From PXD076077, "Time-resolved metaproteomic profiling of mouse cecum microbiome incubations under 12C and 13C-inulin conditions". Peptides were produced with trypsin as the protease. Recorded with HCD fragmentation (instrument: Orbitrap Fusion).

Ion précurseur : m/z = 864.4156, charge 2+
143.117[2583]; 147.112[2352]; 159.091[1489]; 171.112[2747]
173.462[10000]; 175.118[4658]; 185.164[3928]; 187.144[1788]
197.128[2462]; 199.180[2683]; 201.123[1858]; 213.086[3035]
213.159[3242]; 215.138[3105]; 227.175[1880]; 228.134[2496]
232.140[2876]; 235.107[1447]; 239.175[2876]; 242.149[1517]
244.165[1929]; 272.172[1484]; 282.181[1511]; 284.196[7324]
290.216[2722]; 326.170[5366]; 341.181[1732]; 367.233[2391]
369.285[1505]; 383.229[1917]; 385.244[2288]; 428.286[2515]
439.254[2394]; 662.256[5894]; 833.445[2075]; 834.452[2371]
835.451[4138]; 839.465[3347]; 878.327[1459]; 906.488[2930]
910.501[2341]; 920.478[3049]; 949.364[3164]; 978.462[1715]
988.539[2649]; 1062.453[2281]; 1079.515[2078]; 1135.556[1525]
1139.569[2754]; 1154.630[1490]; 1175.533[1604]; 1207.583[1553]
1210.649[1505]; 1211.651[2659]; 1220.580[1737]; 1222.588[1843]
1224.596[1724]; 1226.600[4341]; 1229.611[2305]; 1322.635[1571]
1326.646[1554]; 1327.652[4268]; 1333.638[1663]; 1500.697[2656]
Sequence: VQPDLLLATDPDC[+57.0215]DR
Confidence: 90%
Modified residues: carbamidomethylation on C13; Formula: C72H118N20O27S; Calculated mass: 1726.8196 Da; Precursor error: -1.7 ppm; Matched intensity: 14%; Observed mass: 1726.817 Da
Fragment ions:
y1 175.118
y5 662.256
y7 878.327
y8 949.364
y9 1062.453
y10 1175.533
y13 1500.697
b2 228.134